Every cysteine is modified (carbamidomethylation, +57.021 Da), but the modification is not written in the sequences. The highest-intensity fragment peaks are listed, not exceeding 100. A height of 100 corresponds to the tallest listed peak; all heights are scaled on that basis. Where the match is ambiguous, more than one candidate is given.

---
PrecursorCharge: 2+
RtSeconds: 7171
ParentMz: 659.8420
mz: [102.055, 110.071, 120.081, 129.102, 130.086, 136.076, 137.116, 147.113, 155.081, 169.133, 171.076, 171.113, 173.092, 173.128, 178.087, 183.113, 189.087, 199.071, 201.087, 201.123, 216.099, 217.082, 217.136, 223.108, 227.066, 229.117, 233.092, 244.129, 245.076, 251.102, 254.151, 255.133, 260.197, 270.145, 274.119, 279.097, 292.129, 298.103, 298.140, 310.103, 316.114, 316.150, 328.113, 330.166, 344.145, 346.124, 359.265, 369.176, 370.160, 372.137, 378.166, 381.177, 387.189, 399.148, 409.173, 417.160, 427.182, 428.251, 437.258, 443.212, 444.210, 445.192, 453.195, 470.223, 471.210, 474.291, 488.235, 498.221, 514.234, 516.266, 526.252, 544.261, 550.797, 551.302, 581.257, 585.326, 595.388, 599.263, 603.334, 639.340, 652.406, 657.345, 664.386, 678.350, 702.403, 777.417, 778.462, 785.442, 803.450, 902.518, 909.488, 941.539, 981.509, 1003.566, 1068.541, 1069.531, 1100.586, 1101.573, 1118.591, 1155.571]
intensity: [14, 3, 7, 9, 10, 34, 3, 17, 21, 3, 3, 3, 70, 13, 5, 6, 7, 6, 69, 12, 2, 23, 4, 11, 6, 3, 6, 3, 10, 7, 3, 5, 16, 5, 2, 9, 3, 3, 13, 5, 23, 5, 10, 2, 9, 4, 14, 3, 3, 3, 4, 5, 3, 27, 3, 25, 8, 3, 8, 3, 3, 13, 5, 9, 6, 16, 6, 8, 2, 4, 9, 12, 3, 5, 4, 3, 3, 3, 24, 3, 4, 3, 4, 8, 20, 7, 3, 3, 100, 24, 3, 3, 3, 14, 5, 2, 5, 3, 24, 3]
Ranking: {"AEDTVTVEN[+0.9840]VLK": "99%"}
Formula: C56H95N13O23 | Error: +2.3 ppm | Backbone bonds with an ion: 10 of 11 | Protein's organism: Homo sapiens | Measured neutral mass: 1317.669 Da
Ion assignments: 147.11 y1 +K; 260.20 y2 +L; 359.27 y3 +V; 474.29 y4 +N[+0.9840]; 603.33 y5 +E; 702.40 y6 +V; 803.45 y7 +T; 902.52 y8 +V; 1003.57 y9 +T; 1118.59 y10 +D; 201.09 b2 +AE; 316.11 b3 +D; 417.16 b4 +T; 129.10 y1-H2O; 130.09 y1-NH3; 585.33 y5-H2O; 785.44 y7-H2O; 1100.59 y10-H2O; 1101.57 y10-NH3; 550.80 y10-H2O++; 298.10 b3-H2O; 399.15 b4-H2O; 498.22 b5-H2O; 599.26 b6-H2O; 173.09 a2; 173.13 internal TV-CO; 183.11 internal TV-H2O; 189.09 internal DT-CO; 199.07 internal DT-H2O; 201.12 internal TV; 217.08 internal DT; 227.07 internal ED-H2O; 229.12 internal VE; 245.08 internal ED; 298.14 internal DTV-H2O; 316.15 internal DTV; 328.11 internal EDT-H2O; 330.17 internal TVE; 344.15 internal VEN[+0.9840]; 346.12 internal EDT; 443.21 internal VEN[+0.9840]V; 445.19 internal EDTV; 102.06 immonium E

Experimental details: Species sampled: Homo sapiens. Enzyme used for proteolysis: trypsin. Precursors were fragmented using HCD.